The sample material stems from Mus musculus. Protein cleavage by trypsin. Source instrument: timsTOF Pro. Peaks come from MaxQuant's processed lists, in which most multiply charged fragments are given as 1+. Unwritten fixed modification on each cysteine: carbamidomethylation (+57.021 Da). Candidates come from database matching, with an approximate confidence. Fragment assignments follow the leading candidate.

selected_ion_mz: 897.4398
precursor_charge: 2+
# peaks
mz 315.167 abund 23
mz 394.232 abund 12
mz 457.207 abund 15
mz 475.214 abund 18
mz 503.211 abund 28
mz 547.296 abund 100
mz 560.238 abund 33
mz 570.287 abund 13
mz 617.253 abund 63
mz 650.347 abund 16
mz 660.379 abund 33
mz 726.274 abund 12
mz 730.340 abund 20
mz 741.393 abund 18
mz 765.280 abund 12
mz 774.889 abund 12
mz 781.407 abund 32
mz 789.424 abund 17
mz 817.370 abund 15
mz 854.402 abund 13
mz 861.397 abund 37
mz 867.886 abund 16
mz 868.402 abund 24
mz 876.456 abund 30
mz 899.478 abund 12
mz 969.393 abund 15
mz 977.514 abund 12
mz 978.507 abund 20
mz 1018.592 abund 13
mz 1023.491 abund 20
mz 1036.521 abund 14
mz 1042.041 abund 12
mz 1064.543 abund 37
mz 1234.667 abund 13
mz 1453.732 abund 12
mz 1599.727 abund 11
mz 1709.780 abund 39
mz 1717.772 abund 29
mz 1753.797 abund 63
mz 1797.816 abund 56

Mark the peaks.
internal GGLS at 315.167, b4 at 503.211, y4 at 547.296, b5 at 560.238, b6 at 617.253, y5 at 660.379, b7 at 730.340, y6 at 789.424, b8 at 817.370, y7 at 876.456, y8 at 977.514, y9 at 1064.543

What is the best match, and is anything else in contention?
[Gln->pyro-Glu]-QEYVGGLSTSEIPQFR
Confidence: 99%
Close rivals: n/a

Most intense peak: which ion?
The m/z 547.296 peak is y4, meaning the last 4 residues (PQFR), charge 1+.

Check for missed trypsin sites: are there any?
None were missed.

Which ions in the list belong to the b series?
b4, b5, b6, b7 and b8.